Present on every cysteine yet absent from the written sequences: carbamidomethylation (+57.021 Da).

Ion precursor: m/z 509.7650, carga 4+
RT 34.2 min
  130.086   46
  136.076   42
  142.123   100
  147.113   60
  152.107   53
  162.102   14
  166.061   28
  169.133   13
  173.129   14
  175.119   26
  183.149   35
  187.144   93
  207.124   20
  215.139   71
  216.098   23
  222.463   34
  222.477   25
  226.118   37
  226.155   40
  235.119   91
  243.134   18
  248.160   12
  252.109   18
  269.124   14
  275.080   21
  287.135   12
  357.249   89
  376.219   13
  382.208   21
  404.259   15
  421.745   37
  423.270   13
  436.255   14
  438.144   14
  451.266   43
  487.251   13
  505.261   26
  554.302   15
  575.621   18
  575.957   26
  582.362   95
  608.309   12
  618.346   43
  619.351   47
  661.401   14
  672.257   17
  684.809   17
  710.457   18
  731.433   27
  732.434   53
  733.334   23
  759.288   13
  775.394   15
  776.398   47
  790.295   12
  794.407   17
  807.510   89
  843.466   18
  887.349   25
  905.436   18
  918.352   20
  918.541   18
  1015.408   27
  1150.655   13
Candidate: LTPHNCYSQQPKPQPIK (0.99)
PTMs: only the fixed ones | Error: -0.0 ppm | Backbone bonds with an ion: 9 of 16 | Neutral mass: 2035.031 Da | Stretches of unproven order: L1-T2, N5-Y7, S8-Q10, P13-Q14, P15-I16
Fragment assignments:
mz,ion
147.113,y1
357.249,y3
582.362,y5
710.457,y6
807.510,y7
404.259,y7 2+
1150.655,y10
794.407,y13 2+
575.621,y14 3+
215.139,b2
130.086,y1-NH3
918.541,y8-NH3
187.144,a2
505.261,precursor-H2O 4+
436.255,internal PQPI
438.144,internal NCY
451.266,internal QPKP
661.401,internal PKPQPI
672.257,internal PHNCY
759.288,internal PHNCYS
136.076,immonium Y
575.957,y14 3+ isotope

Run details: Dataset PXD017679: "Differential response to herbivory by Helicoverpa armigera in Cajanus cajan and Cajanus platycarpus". Species of origin: Cajanus cajan. Sample conditions: material: leaf. The proteins were cleaved with trypsin. Instrument: Q Exactive HF.